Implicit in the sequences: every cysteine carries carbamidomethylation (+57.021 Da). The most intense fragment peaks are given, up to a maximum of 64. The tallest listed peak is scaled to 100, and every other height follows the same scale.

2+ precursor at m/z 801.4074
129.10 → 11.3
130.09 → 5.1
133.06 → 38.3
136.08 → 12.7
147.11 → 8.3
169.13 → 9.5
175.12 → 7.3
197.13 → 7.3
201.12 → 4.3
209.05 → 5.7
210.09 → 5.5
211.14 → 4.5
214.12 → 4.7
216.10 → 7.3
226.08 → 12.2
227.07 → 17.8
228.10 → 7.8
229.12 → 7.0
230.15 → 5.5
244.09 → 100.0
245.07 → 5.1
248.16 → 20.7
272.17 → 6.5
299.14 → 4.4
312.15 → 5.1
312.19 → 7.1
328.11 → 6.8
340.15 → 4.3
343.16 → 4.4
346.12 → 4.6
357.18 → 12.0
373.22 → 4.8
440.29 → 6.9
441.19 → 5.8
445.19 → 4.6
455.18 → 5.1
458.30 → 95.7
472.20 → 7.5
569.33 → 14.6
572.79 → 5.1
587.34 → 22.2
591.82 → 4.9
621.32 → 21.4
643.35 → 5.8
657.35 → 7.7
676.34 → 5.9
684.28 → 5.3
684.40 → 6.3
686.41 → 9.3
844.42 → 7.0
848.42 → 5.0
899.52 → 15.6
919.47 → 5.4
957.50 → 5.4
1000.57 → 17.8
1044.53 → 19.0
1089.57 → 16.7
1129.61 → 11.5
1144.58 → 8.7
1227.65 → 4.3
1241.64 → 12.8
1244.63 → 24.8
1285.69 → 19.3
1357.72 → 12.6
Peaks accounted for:
ion	m/z
y1 +K	147.11
y2 +T	248.16
y4 +PL	458.30
y5 +E	587.34
y6 +V	686.41
y8 +VN	899.52
y9 +T	1000.57
y10 +E	1129.61
y11 +D	1244.63
y12 +L	1357.72
b2 +DQ	244.09
b3 +L	357.18
b4 +D	472.20
y1-H2O	129.10
y1-NH3	130.09
y2-H2O	230.15
y4-H2O	440.29
y5-H2O	569.33
b2-H2O	226.08
b2-NH3	227.07
b3-NH3	340.15
b4-NH3	455.18
b6-H2O	684.28
a2	216.10
internal TV	201.12
internal PL	211.14
internal VN	214.12
internal LD	229.12
internal PLT	312.19
internal DET-H2O	328.11
internal NVE	343.16
internal DET	346.12
Candidates: {"DQLDETVNVEPLTK picked at isotope +1": "90%"}
Chemical formula: C68H113N17O27
Calculated monoisotopic mass: 1599.7992 Da
Explained intensity: 63%
Backbone bonds with an ion: 10 of 13
Observed mass: 1600.800 Da (M+1 peak)
Order taken from the database: D1-Q2, V7-N8, P11-L12

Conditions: Material from Mus musculus was analysed. Experimental condition: material: whole brain; genotype: microglia-specific Grb2 knockout (Cx3cr1-Cre Grb2 fl/fl); health: hydrocephalus. Proteins were proteolysed with trypsin. Fragmentation by HCD; spectra measured on Q Exactive Plus.